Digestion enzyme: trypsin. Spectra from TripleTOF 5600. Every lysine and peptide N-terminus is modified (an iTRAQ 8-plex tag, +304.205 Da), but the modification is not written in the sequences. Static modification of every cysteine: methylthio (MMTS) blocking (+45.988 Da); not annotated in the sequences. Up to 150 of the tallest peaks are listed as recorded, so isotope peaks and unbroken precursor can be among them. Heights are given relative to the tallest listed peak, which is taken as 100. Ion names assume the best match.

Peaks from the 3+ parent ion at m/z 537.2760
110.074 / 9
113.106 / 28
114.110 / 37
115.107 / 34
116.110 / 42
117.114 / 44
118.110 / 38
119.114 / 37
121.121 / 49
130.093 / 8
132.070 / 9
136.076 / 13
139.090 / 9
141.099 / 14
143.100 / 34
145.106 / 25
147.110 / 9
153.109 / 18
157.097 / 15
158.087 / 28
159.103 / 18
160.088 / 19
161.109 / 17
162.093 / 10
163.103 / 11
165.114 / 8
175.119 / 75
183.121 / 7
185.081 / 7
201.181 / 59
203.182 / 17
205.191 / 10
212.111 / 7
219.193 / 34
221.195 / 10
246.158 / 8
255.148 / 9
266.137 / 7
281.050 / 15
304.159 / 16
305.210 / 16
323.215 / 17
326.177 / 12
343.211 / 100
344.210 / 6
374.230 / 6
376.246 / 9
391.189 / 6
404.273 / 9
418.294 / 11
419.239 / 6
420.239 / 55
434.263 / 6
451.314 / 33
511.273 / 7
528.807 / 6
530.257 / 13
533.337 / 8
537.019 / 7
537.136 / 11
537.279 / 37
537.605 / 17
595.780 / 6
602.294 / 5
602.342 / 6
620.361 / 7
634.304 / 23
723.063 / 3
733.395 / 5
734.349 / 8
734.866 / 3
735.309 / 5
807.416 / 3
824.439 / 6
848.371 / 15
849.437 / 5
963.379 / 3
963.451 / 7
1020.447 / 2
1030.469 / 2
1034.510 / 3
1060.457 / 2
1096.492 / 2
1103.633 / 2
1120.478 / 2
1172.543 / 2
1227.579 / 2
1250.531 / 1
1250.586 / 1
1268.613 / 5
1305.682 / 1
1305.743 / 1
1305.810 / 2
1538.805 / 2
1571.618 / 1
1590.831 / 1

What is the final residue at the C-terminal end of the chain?
Arginine, R.

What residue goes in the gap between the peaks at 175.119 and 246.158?
Here the gap is 71.039, a match for alanine (A) with its residue mass of 71.037.

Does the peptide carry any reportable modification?
Nope.

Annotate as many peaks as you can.
343.21: y3; 175.12: y1; 420.24: b1; 121.12: reporter; 117.11: reporter; 116.11: reporter; 118.11: reporter; 119.11: reporter; 114.11: reporter; 115.11: reporter; 113.11: reporter; 634.30: b8++; 305.21: cleaved tag; 326.18: y3-NH3; 246.16: y2; 620.36: b3; 602.34: b3-H2O; 595.78: y10++; 824.44: y7-NH3; 1060.46: y9-NH3; 1172.54: y10-H2O; 1250.59: b8-NH3

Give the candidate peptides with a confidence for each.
{"DISCLNRDPAR": 0.95}

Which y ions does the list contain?
y1, y2, y3 and y10.

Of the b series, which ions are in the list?
b1, b3 and b8.

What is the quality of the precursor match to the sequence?
The error is +2.6 ppm, given a calculated m/z of 537.2746.

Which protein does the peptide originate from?
Mitochondrial import inner membrane translocase subunit TIM50 (TIMM50, Q3ZCQ8), residues 233 to 243.